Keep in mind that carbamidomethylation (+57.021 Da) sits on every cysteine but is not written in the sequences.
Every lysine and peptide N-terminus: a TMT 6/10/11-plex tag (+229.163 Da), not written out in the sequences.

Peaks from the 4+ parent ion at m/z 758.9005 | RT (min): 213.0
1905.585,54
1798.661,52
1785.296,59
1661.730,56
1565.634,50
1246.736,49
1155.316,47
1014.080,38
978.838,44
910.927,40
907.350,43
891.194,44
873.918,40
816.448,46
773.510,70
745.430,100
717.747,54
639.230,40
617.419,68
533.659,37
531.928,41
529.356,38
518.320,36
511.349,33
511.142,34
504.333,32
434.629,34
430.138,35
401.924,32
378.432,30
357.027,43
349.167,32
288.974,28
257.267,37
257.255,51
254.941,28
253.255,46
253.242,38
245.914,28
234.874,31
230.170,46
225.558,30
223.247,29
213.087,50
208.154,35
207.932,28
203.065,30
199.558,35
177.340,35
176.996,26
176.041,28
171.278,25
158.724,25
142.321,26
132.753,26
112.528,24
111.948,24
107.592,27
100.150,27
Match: VTVTDPDEDEDDLCTILVGVLQK (60%)
Fragment assignments:
1905.585,54 none
1798.661,52 none
1785.296,59 none
1661.730,56 none
1565.634,50 none
1246.736,49 none
1155.316,47 none
1014.080,38 none
978.838,44 none
910.927,40 none
907.350,43 none
891.194,44 none
873.918,40 none
816.448,46 none
773.510,70 y5
745.430,100 b5
717.747,54 none
639.230,40 none
617.419,68 y3
533.659,37 none
531.928,41 none
529.356,38 b3
518.320,36 none
511.349,33 b3-18
511.142,34 none
504.333,32 y2
434.629,34 none
430.138,35 none
401.924,32 none
378.432,30 none
357.027,43 none
349.167,32 none
288.974,28 none
257.267,37 none
257.255,51 none
254.941,28 none
253.255,46 none
253.242,38 none
245.914,28 none
234.874,31 none
230.170,46 tag ion
225.558,30 none
223.247,29 none
213.087,50 none
208.154,35 none
207.932,28 none
203.065,30 none
199.558,35 none
177.340,35 none
176.996,26 none
176.041,28 none
171.278,25 none
158.724,25 none
142.321,26 none
132.753,26 none
112.528,24 none
111.948,24 none
107.592,27 none
100.150,27 none

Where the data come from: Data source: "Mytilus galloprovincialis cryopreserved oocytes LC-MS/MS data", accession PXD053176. Sample origin: Mytilus galloprovincialis. Digestion: trypsin. Recorded on LTQ Orbitrap Elite.